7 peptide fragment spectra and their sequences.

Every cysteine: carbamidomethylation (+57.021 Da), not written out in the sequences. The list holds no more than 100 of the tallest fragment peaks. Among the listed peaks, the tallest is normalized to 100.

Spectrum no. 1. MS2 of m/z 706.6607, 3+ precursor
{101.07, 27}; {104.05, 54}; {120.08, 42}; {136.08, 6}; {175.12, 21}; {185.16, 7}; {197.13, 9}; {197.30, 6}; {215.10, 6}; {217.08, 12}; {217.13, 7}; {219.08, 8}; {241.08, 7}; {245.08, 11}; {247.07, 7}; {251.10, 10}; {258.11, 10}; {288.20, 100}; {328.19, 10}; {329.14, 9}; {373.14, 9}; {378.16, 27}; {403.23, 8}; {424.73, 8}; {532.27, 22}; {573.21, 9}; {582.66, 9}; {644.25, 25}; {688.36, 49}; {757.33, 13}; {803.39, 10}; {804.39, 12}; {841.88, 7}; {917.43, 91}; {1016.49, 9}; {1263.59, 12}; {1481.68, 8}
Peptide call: DQ[Deamidated]QEAALVDMVNDGVEDLR, good, 95%
Elemental formula: C86H140N24O36S
Intensity explained: 75%
Cleavages seen: 13 of 18
Stretches of unproven order: D1-Q2, E4-A5, V8-M10, G14-V15
Fragment ions: 175.12: y1, 288.20: y2, 403.23: y3, 532.27: y4, 688.36: y6, 803.39: y7, 917.43: y8, 1016.49: y9, 245.08: b2, 373.14: b3, 573.21: b5, 644.25: b6, 757.33: b7, 217.08: a2, 215.10: int. VD, 219.08: int. DM-CO, 247.07: int. DM, 258.11: int. Q[Deamidated]Q, 328.19: int. LVD, 329.14: int. QEA, 101.07: immonium Q, 104.05: immonium M

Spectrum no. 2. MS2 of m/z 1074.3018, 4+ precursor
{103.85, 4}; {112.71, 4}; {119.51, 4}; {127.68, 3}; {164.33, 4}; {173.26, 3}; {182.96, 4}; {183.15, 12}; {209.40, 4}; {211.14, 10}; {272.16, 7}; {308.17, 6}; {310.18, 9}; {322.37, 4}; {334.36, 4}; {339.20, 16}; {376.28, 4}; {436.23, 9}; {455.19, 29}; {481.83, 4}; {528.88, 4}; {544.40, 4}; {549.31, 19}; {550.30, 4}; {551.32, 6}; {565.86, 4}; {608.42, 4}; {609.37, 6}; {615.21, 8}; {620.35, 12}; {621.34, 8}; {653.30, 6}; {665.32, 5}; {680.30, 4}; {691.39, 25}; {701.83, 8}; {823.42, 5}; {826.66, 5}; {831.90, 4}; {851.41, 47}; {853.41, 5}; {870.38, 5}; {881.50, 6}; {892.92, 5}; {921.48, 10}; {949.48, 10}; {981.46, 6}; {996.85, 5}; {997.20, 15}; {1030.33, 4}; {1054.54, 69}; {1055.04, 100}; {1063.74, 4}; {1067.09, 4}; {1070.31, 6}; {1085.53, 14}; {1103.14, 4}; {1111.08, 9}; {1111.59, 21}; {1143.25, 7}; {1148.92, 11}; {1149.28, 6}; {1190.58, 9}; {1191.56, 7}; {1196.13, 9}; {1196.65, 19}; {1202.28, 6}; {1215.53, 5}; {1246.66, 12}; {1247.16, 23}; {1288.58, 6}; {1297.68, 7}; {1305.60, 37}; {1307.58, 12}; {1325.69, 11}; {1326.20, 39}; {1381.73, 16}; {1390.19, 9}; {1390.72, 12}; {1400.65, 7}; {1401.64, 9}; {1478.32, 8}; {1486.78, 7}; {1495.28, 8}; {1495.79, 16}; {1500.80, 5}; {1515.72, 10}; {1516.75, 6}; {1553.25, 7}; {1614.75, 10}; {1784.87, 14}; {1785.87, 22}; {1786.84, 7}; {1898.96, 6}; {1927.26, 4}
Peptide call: GHLQIAACPNQDPLQGTTGLIPLLGIDVWEHAYYLQYK at M+1, good, 85%
Elemental formula: C197H298N50O56S
Intensity explained: 63%
Cleavages seen: 22 of 37
Stretches of unproven order: G1-L3, P9-Q11, G16-T17, G19-L20, P22-L23, G25-I26, D27-V28, W29-E30, H31-Y34, L35-Q36, Y37-K38
Fragment ions: 310.18: y2, 551.32: y4, 1085.53: y8, 1400.65: y10, 1614.75: y12, 1784.87: y14, 892.92: y14++, 949.48: y15++, 1054.54: y17++, 1111.08: y18++, 1196.13: y20++, 1246.66: y21++, 1325.69: y23++, 996.85: y26+++, 308.17: b3, 436.23: b4, 549.31: b5, 620.35: b6, 691.39: b7, 851.41: b8, 1190.58: b11, 1305.60: b12, 653.30: b12++, 701.83: b13++, 1515.72: b14, 1288.58: b12-NH3, 823.42: a8, 272.16: int. TGL, 339.20: int. PLQ, 455.19: int. PNQD, 1055.04: y17++ M+1, 1111.59: y18++ M+1, 1247.16: y21++ M+1, 1326.20: y23++ M+1, 1401.64: y10 M+1, 1785.87: y14 M+1

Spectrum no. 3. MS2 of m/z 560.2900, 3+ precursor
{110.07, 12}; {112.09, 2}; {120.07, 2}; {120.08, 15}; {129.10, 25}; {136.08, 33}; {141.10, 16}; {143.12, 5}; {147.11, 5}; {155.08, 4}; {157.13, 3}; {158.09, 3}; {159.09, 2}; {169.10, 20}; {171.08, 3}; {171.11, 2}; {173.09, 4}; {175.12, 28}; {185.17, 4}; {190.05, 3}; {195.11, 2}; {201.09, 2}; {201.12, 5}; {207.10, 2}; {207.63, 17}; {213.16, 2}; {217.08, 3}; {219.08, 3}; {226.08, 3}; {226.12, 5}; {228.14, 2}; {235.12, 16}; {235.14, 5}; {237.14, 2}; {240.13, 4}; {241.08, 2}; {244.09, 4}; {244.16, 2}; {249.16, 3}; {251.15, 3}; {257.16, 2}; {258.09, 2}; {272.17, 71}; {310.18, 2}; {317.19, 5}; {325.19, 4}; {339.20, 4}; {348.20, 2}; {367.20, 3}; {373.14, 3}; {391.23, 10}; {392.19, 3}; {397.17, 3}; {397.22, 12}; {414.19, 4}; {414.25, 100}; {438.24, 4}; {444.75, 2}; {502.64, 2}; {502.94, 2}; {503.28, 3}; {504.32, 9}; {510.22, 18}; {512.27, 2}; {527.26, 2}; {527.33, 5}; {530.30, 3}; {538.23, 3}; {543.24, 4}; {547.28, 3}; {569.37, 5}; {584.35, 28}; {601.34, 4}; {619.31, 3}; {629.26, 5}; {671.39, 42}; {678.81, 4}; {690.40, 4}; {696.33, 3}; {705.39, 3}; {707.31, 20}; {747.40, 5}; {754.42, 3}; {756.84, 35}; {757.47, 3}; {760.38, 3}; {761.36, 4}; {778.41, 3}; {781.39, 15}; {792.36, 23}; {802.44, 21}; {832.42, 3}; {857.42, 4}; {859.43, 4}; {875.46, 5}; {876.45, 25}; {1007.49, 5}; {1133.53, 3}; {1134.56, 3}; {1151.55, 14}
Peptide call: KYVLNEEMSGLPAAR at M+1, good, 90%
Elemental formula: C73H120N20O23S
Intensity explained: 49%
Cleavages seen: 10 of 14
Stretches of unproven order: K1-V3, N5-E6
Fragment ions: 175.12: y1, 317.19: y3, 414.25: y4, 207.63: y4++, 527.33: y5, 584.35: y6, 671.39: y7, 391.23: b3, 504.32: b4, 747.40: b6, 876.45: b7, 1007.49: b8, 1151.55: b10, 158.09: y1-NH3, 397.22: y4-NH3, 601.34: b5-NH3, 859.43: b7-NH3, 1133.53: b10-H2O, 141.10: int. PA-CO, 143.12: int. GL-CO, 169.10: int. PA, 171.11: int. GL, 185.17: int. VL-CO, 213.16: int. VL, 219.08: int. MS, 226.08: int. NE-H2O, 228.14: int. LN, 240.13: int. PAA, 244.09: int. NE, 339.20: int. GLPA, 373.14: int. NEE, 112.09: immonium R-NH3, 136.08: immonium Y

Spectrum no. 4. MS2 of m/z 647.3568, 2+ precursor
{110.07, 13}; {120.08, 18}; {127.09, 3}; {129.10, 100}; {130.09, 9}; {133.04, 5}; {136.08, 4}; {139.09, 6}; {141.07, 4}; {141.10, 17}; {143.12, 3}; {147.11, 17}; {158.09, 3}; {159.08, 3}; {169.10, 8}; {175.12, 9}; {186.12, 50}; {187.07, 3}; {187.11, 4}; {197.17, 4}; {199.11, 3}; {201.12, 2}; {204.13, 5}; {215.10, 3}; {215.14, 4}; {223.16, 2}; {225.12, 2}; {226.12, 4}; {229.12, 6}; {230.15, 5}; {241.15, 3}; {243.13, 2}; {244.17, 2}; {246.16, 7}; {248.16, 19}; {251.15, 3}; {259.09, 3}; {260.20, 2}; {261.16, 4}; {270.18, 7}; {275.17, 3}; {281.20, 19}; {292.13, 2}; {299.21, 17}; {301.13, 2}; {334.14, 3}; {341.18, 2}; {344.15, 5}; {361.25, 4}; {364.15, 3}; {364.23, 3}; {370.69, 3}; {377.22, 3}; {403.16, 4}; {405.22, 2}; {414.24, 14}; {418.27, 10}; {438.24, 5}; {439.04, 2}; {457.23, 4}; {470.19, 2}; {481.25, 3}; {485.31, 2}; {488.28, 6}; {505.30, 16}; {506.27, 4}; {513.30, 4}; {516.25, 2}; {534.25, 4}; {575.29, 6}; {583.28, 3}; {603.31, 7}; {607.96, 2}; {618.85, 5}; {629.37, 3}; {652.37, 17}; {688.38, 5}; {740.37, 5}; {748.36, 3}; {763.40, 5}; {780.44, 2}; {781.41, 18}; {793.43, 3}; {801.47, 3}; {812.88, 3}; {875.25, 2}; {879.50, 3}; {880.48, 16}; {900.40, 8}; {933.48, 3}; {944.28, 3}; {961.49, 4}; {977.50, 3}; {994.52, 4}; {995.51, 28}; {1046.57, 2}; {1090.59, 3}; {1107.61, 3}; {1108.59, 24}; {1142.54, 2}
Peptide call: GKLDVQ[Deamidated]FSGLTK, firm, 99%
Elemental formula: C58H96N14O19
Intensity explained: 64%
Cleavages seen: 11 of 11
Stretches of unproven order: none
Fragment ions: 147.11: y1, 248.16: y2, 361.25: y3, 418.27: y4, 505.30: y5, 652.37: y6, 781.41: y7, 880.48: y8, 995.51: y9, 1108.59: y10, 618.85: y11++, 186.12: b2, 299.21: b3, 414.24: b4, 513.30: b5, 129.10: y1-H2O, 130.09: y1-NH3, 230.15: y2-H2O, 763.40: y7-H2O, 977.50: y9-H2O, 169.10: b2-NH3, 281.20: b3-H2O, 485.31: a5, 187.11: int. DV-CO, 201.12: int. LD-CO, 215.10: int. DV, 215.14: int. LT, 229.12: int. LD, 292.13: int. FSG, 344.15: int. DVQ[Deamidated], 364.15: int. Q[Deamidated]FS, 405.22: int. FSGL, 457.23: int. LDVQ[Deamidated], 120.08: immonium F

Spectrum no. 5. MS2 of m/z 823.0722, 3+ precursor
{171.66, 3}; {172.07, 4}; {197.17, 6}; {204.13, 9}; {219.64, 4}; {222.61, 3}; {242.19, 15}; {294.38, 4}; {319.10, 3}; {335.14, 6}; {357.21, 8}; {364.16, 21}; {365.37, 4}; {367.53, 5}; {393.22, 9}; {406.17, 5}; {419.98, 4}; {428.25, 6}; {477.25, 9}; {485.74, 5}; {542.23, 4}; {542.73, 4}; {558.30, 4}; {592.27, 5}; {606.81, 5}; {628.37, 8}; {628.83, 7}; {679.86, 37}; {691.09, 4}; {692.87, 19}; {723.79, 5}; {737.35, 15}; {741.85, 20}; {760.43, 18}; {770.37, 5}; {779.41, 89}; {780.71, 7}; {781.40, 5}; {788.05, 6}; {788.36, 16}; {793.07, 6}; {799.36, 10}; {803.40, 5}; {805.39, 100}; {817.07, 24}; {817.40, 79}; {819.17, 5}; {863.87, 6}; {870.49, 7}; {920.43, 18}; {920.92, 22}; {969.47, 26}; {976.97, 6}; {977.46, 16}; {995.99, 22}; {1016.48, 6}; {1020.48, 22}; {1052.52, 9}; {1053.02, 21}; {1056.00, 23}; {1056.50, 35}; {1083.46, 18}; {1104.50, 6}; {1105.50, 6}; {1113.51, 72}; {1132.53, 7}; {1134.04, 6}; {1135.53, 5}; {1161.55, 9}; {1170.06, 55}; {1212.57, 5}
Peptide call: KLDASILEDRDKPYACDICGK, firm, 99%
Elemental formula: C104H171N29O36S2
Intensity explained: 54%
Cleavages seen: 15 of 20
Stretches of unproven order: R10-D11, P13-C16, G20-K21
Fragment ions: 204.13: y2, 364.16: y3, 477.25: y4, 592.27: y5, 1083.46: y9, 542.23: y9++, 741.85: y12++, 799.36: y13++, 863.87: y14++, 920.43: y15++, 976.97: y16++, 1020.48: y17++, 1056.00: y18++, 1113.51: y19++, 1170.06: y20++, 242.19: b2, 357.21: b3, 428.25: b4, 628.37: b6, 870.49: b8, 628.83: b11++, 692.87: b12++, 995.99: b17++, 1052.52: b18++, 1132.53: b19++, 1104.50: y19-H2O++, 1161.55: y20-NH3++, 817.07: prec-H2O+++, 817.40: prec-NH3+++, 542.73: y9++ M+1, 1053.02: b18++ M+1, 1056.50: y18++ M+1

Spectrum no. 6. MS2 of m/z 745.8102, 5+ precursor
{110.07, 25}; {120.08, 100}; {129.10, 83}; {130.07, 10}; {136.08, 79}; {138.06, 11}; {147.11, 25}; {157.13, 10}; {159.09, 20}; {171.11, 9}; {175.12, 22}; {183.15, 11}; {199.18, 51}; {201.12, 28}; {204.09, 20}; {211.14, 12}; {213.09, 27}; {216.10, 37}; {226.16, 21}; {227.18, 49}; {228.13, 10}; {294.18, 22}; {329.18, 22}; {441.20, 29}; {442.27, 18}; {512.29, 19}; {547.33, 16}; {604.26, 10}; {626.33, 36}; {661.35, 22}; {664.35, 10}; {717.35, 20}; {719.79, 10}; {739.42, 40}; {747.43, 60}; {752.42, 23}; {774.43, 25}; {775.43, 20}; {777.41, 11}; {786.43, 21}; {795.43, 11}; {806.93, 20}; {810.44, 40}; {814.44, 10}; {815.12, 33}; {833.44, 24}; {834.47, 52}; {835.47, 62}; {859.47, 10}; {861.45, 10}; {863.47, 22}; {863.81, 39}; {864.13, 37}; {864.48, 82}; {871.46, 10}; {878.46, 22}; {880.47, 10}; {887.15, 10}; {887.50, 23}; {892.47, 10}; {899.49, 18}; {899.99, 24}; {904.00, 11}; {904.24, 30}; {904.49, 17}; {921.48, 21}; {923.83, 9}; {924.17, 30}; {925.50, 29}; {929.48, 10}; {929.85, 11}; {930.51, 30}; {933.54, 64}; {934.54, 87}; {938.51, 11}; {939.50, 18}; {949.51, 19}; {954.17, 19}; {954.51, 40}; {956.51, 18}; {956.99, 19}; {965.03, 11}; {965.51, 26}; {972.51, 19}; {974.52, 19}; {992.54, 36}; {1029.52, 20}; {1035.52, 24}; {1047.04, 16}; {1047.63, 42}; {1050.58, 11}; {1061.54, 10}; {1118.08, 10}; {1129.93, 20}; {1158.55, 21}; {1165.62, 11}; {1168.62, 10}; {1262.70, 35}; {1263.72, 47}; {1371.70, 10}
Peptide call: IPKEQGVLSFWRGNLANVIRYFPTQALNFAFK, good, 90%
Elemental formula: C177H266N46O43
Intensity explained: 34%
Cleavages seen: 14 of 31
Stretches of unproven order: I1-P2, K3-V7, S9-N14, N17-F22, P23-T24, F29-A30
Fragment ions: 147.11: y1, 294.18: y2, 512.29: y4, 626.33: y5, 739.42: y6, 810.44: y7, 938.51: y8, 965.03: y16++, 954.17: y24+++, 211.14: b2, 752.42: b7, 806.93: b14++, 863.47: b15++, 863.81: b22+++, 929.85: b24+++, 972.51: b25+++, 129.10: y1-H2O, 921.48: y8-NH3, 899.49: y15-NH3++, 956.51: y16-NH3++, 934.54: b9-H2O, 183.15: a2, 120.08: immonium F, 136.08: immonium Y, 159.09: immonium W, 899.99: y15-NH3++ M+1, 954.51: y24+++ M+1

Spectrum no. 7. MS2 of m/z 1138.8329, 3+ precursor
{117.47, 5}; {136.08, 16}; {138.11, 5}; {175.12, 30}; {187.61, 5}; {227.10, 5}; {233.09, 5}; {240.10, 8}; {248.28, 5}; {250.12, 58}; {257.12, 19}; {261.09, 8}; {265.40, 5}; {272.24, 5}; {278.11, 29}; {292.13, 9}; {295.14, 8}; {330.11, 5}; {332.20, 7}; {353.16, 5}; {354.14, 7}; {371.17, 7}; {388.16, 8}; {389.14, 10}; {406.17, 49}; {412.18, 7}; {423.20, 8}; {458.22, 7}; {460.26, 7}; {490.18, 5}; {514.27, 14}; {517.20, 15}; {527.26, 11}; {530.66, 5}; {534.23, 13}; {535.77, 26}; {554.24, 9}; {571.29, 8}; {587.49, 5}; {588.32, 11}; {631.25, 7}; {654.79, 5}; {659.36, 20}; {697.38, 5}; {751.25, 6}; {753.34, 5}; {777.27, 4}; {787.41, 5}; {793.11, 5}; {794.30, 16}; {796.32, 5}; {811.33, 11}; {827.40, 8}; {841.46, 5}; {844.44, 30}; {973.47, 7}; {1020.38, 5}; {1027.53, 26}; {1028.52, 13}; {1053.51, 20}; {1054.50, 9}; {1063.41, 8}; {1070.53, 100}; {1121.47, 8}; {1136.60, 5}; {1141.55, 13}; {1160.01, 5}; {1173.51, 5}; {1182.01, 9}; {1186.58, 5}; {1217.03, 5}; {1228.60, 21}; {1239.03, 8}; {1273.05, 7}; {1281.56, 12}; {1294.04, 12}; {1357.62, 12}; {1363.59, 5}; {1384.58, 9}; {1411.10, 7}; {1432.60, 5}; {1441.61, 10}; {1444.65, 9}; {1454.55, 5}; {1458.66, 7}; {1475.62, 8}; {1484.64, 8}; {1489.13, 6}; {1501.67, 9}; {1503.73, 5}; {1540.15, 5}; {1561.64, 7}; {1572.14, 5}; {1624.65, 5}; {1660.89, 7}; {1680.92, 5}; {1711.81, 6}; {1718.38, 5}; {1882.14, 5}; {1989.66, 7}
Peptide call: NYQQNYQNSESGEKNEGSESAPEGQAQQR[Deamidated]R, firm, 98%
Elemental formula: C136H208N46O58
Intensity explained: 60%
Cleavages seen: 16 of 29
Stretches of unproven order: N1-Y2, N5-Y6, Q7-S18
Fragment ions: 175.12: y1, 332.20: y2, 460.26: y3, 588.32: y4, 659.36: y5, 787.41: y6, 844.44: y7, 973.47: y8, 1070.53: y9, 535.77: y9++, 1141.55: y10, 571.29: y10++, 1228.60: y11, 1357.62: y12, 278.11: b2, 406.17: b3, 534.23: b4, 811.33: b6, 827.40: y7-NH3, 1053.51: y9-NH3, 527.26: y9-NH3++, 1294.04: y24-NH3++, 1432.60: y26-NH3++, 261.09: b2-NH3, 388.16: b3-H2O, 389.14: b3-NH3, 517.20: b4-NH3, 631.25: b5-NH3, 794.30: b6-NH3, 250.12: a2, 227.10: int. PE, 257.12: int. QQ, 292.13: int. YQ, 371.17: int. QQN, 412.18: int. PEGQ, 136.08: immonium Y

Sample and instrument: The sample was obtained from Homo sapiens. The sample was digested using trypsin. Ion dissociation was performed by HCD.